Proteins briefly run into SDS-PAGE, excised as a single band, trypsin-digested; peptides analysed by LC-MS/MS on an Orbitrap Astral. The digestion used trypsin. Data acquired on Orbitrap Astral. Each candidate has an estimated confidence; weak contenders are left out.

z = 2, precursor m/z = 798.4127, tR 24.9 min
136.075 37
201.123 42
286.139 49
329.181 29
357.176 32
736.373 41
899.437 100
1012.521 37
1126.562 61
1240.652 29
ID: VEGAINLYGNNIYR
Certainty: 0.90
PTMs: none
Molecular formula: C71H110N20O22
Monoisotopic mass: 1594.8104 Da
Mass error: +0.3 ppm
Intensity explained: 94%
Bonds covered: 6 of 13
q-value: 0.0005
Observed mass: 1594.811 Da
Order not shown by the fragments: V1-G3, G9-R14
Interpreted peaks: 736.373 is y6, 899.437 is y7, 1012.521 is y8, 1126.562 is y9, 286.139 is b3, 357.176 is b4, 201.123 is a2, 329.181 is a4, 136.075 is immonium Y